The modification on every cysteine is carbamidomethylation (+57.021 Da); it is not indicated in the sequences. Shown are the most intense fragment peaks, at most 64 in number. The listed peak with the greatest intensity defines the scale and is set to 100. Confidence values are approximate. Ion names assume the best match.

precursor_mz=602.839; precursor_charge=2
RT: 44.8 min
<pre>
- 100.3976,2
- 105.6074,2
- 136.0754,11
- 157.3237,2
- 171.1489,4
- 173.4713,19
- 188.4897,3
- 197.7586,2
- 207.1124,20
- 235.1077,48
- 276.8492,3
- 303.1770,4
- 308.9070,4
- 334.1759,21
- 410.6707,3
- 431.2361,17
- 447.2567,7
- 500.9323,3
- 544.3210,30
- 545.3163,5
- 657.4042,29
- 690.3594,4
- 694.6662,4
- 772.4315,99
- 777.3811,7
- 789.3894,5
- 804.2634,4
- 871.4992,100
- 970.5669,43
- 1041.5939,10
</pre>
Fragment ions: 303.1770 -> y2 | 431.2361 -> y3 | 544.3210 -> y4 | 657.4042 -> y5 | 772.4315 -> y6 | 871.4992 -> y7 | 970.5669 -> y8 | 235.1077 -> b2 | 334.1759 -> b3 | 207.1124 -> a2 | 136.0754 -> Y immonium
ID: YAVVDILQQR
Confidence in the match: confident
Lower-ranked matches: none found
Mods: none | Calculated mass: 1203.6612 Da | Matched intensity: 82% | Residues the ladder does not order: Y1-A2, Q9-R10

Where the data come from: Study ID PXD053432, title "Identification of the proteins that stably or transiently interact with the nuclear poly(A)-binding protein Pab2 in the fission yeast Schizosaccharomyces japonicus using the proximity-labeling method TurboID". The biological material was derived from Schizosaccharomyces japonicus. Experimental condition: material: vegetative cells; genotype: Pab2-TurboID fusion; treatment: bait: Pab2-TurboID proximity labeling; extract: streptavidin enrichment of biotinylated proteins. Proteolysis: trypsin. Spectra from Orbitrap Fusion, fragmentation method HCD.